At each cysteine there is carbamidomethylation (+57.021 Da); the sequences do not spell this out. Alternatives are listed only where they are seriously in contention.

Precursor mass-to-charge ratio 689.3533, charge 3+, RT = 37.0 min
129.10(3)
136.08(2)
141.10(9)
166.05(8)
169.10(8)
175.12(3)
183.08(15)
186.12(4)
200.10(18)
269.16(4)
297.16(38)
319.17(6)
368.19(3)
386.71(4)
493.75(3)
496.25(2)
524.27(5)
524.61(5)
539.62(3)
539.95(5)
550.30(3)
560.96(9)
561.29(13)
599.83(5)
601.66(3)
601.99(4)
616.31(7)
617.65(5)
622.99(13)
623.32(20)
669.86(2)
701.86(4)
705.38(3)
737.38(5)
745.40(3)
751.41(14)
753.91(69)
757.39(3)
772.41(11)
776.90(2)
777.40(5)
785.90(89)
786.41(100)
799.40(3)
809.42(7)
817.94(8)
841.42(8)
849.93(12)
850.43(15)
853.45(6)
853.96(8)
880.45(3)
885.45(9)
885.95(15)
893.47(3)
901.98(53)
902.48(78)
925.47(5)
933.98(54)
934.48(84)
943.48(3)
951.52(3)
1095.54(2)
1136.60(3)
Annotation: y15^2+i (786.41), y15^2 (785.90), y18^2+i (934.48), y18-64^2+i (902.48), y15-64^2 (753.91), y18^2 (933.98), y18-64^2 (901.98), b3 (297.16), y18^3+i (623.32), b2 (200.10), y16^2+i (850.43), y17^2+i (885.95), b2-17 (183.08), y18^3 (622.99), y16^2 (849.93), y7 (772.41), y17^2 (885.45), y17-64^2+i (853.96), y16-64^2 (817.94), y16-17^2 (841.42), y6 (616.31), y17-64^2 (853.45), y3 (319.17), y18-17^2 (925.47), y15-17^2 (777.40), y14^2 (737.38), y11^2 (599.83), y7^2 (386.71), y13^2 (701.86), a3 (269.16), y1 (175.12), y10^2 (550.30), y14-64^2 (705.38), y9^2 (493.75), b4 (368.19), y15-18^2 (776.90), y13-64^2 (669.86), b5 (496.25)
Likeliest peptide: AQPAQPAGM[+15.9949]VLVDRPAEGSR
How sure: almost certain
Theoretical neutral mass: 2065.0375 Da; Precursor mass error: +0.3 ppm; Intensity explained: 86%; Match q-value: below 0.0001; Species: Pisum sativum; Precursor neutral mass: 2065.038 Da

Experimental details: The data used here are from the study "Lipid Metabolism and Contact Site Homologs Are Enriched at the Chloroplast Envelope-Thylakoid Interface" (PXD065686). Organism(s): Lathyrus oleraceus. Recorded for this sample: material: chloroplast membrane fraction; extract: sucrose gradient membrane fraction, in-gel tryptic digest. Digestion was done with trypsin. Instrument = Orbitrap Eclipse.